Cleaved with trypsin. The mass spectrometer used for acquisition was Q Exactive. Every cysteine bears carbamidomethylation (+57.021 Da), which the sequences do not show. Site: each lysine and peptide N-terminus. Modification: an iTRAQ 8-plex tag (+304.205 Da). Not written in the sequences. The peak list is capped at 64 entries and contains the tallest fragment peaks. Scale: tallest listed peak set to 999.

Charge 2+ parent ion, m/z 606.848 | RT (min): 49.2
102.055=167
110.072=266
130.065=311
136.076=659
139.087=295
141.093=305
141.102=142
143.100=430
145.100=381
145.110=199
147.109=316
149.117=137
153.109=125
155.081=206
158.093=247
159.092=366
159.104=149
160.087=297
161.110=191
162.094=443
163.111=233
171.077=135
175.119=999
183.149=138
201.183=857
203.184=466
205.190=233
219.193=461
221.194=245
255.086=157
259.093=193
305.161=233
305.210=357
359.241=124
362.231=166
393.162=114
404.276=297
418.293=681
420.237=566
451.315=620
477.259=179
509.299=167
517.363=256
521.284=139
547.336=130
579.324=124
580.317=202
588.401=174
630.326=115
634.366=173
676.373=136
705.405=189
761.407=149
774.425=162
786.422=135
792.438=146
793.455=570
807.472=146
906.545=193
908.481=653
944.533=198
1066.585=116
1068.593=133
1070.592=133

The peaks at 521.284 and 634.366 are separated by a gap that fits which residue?
They sit 113.082 apart, and that matches leucine or isoleucine (L/I) (residue mass 113.084).

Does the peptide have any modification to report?
Negative.

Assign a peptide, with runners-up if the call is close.
DTLASVFR
Posterior probability: 0.99

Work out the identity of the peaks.
158.093 [y1-NH3]; 175.119 [y1]; 305.161 [y2-NH3]; 305.210 [cleaved tag]; 420.237 [b1]; 521.284 [b2]; 579.324 [y5]; 634.366 [b3]; 705.405 [b4]; 774.425 [b5-H2O]; 792.438 [b5]; 793.455 [y7]

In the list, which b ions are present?
b1, b2, b3, b4 and b5.

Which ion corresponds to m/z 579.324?
mz=579.324; ion=y5; description=the last 5 residues (ASVFR), charge 1+